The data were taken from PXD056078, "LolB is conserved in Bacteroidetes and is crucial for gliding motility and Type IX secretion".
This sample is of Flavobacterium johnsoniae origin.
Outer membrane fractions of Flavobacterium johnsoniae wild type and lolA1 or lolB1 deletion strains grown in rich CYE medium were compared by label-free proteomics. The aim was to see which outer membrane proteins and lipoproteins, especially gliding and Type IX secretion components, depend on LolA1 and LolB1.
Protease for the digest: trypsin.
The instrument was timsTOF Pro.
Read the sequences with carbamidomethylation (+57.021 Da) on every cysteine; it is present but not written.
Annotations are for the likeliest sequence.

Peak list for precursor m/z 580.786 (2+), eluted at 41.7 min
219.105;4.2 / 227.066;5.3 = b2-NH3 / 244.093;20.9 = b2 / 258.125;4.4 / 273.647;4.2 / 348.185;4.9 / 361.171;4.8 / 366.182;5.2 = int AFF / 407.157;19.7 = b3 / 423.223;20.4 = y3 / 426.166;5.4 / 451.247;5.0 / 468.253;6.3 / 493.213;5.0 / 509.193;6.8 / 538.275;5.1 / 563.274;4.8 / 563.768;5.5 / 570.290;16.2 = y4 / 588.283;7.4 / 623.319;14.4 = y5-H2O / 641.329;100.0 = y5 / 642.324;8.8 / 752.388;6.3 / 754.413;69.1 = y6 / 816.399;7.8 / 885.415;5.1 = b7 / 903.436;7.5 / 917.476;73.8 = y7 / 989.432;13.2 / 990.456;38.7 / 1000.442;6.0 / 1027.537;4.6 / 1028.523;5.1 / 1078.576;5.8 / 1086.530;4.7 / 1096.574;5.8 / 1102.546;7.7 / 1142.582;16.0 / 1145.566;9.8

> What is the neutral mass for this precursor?
1159.557 Da; that is (m/z − 1.00728) times 2.

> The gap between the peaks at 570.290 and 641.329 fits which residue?
Observed difference: 71.039. Matching residue: alanine (A). Residue mass: 71.037.

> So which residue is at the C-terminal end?
Lysine, K.

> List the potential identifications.
DQYIAFFEK [confident]

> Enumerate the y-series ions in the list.
y3, y4, y5, y6 and y7.